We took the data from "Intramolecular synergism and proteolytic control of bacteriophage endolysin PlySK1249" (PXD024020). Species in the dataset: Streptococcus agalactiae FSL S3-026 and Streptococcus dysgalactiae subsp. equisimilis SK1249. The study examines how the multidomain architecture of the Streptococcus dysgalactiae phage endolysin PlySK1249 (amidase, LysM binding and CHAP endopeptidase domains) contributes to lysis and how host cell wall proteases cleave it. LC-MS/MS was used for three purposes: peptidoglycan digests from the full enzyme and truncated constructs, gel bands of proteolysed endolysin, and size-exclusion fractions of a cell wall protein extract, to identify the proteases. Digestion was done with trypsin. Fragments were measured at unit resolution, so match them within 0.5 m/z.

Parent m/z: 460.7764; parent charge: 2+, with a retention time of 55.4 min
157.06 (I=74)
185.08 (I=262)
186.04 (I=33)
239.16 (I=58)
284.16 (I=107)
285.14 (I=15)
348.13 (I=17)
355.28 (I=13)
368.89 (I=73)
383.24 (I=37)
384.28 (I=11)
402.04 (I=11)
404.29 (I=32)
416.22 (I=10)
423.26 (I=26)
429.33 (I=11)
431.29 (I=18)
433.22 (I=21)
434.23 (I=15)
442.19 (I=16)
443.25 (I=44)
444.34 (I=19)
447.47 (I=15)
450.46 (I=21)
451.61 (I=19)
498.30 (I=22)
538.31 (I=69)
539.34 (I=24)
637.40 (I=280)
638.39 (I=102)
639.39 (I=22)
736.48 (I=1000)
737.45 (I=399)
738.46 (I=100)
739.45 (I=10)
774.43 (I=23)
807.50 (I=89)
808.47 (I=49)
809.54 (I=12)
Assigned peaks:
* 423.26 = y_3+ +YLK
* 538.31 = y_4+ +D
* 637.40 = y_5+ +V
* 736.48 = y_6+ +V
* 368.89 = y_6++
* 807.50 = y_7+ +A
* 404.29 = y_7++
* 185.08 = b_2+ +IA
* 284.16 = b_3+ +V
* 383.24 = b_4+ +V
* 498.30 = b_5+ +D
* 774.43 = b_7+ +YL
* 157.06 = a_2+
* 384.28 = b_4+ isotope
* 539.34 = y_4+ isotope
* 638.39 = y_5+ isotope
* 737.45 = y_6+ isotope
* 808.47 = y_7+ isotope
Call: IAVVDYLK (0.99)
Modifications: none
Chemical formula: C44H73N9O12
Matched intensity: 84%
Bond coverage: 6 of 7
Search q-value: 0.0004
Measured neutral mass: 919.538 Da